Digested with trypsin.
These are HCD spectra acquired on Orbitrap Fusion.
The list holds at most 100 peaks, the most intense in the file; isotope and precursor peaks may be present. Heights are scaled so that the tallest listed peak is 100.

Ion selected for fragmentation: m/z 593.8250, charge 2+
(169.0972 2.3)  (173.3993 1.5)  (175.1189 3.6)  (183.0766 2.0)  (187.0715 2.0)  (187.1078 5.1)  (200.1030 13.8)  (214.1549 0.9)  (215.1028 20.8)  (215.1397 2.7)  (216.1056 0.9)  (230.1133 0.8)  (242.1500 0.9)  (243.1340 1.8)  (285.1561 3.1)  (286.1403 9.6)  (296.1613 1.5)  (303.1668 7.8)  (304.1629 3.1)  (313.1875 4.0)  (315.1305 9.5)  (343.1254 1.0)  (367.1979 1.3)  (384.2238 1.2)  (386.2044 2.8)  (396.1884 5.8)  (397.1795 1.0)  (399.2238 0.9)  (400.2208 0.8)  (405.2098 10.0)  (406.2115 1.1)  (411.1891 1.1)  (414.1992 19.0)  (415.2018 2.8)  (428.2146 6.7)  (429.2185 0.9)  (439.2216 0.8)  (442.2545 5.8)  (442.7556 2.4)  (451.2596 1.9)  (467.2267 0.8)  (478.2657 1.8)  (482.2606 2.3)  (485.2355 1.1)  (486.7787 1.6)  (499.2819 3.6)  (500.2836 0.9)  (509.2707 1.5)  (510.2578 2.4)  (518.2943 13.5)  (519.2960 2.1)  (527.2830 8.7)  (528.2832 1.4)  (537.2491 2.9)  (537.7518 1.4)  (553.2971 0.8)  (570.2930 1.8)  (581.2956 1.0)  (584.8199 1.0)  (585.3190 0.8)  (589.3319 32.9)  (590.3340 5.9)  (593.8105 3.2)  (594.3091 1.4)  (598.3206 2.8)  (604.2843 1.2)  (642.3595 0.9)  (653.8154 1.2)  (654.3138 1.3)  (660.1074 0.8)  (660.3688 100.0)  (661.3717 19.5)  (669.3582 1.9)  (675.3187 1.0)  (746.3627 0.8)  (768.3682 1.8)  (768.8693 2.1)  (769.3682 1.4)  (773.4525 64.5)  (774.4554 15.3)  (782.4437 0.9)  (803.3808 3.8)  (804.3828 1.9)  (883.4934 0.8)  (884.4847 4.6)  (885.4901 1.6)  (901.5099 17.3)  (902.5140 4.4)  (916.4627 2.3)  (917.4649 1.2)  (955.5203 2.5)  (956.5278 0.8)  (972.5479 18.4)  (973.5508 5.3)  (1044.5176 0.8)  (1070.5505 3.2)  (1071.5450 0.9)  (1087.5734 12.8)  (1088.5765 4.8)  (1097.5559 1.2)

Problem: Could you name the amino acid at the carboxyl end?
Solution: Arginine [R].

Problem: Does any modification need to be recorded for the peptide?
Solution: No modifications to list.

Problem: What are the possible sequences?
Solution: VDAQIAALTER
Probability correct: 99%

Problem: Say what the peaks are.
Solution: 175.12 -> y1, 187.07 -> DA internal, 187.11 -> a2, 200.10 -> AQ internal, 214.15 -> QI-CO internal, 215.10 -> b2, 215.14 -> LT internal, 216.11 -> b2+i, 242.15 -> QI internal, 286.14 -> b3, 304.16 -> y2, 313.19 -> AQI internal, 315.13 -> DAQ internal, 384.22 -> AQIA internal, 386.20 -> a4, 396.19 -> b4-H2O, 405.21 -> y3, 406.21 -> y3+i, 414.20 -> b4, 415.20 -> b4+i, 428.21 -> DAQI internal, 429.22 -> DAQI internal+i, 442.25 -> y8-H2O²⁺, 442.76 -> y8-H2O²⁺+i, 451.26 -> y8²⁺, 478.27 -> y9-NH3²⁺, 486.78 -> y9²⁺, 500.28 -> y4-H2O, 509.27 -> b5-H2O, 510.26 -> b5-NH3, 518.29 -> y4, 519.30 -> y4+i, 527.28 -> b5, 528.28 -> b5+i, 581.30 -> b6-NH3, 584.82 -> precursor-H2O²⁺, 585.32 -> precursor-H2O²⁺+i, 589.33 -> y5, 590.33 -> y5+i, 598.32 -> b6, 642.36 -> y6-H2O, 660.37 -> y6, 661.37 -> y6+i, 669.36 -> b7, 773.45 -> y7, 774.46 -> y7+i, 782.44 -> b8, 883.49 -> b9, 884.48 -> y8-NH3, 885.49 -> y8-NH3+i, 901.51 -> y8, 902.51 -> y8+i, 955.52 -> y9-NH3, 956.53 -> y9-NH3+i, 972.55 -> y9, 973.55 -> y9+i, 1070.55 -> y10-NH3, 1071.55 -> y10-NH3+i, 1087.57 -> y10, 1088.58 -> y10+i

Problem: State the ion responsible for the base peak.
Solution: The peak at m/z 660.3688 comes from y6, that is, the last 6 residues (AALTER), charge 1+.